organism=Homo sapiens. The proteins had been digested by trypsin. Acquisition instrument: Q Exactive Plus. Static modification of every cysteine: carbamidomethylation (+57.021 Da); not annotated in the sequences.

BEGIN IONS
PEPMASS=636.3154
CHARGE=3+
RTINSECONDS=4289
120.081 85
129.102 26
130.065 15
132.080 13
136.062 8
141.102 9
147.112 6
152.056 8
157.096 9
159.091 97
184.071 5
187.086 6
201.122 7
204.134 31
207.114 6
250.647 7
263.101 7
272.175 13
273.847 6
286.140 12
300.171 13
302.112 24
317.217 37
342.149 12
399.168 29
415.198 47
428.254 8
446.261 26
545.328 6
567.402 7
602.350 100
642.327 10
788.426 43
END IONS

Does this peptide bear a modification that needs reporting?
No, none to report.

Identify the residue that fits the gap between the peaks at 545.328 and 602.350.
Subtraction gives 57.022, which matches the residue mass of glycine (G) (57.021).

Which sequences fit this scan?
IWDINSFDQWGVELGK
Match confidence: 99%

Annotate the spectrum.
y6 602.35, immonium W 159.09, immonium F 120.08, b3 415.20, y7 788.43, y3 317.22, y2 204.13, y4 446.26, y1-H2O 129.10, internal WD 302.11, b2 300.17, a2 272.18, internal GVE 286.14, b5 642.33, internal GV 157.10, y4-H2O 428.25, internal FD 263.10, y1 147.11, y5 545.33

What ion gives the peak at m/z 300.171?
m/z 300.171 = b2; the first 2 residues (IW), charge 1+.

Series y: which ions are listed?
y1, y2, y3, y4, y5, y6 and y7.

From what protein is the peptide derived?
Glucose-6-phosphate isomerase (GPI, P06744), residues 504 to 519.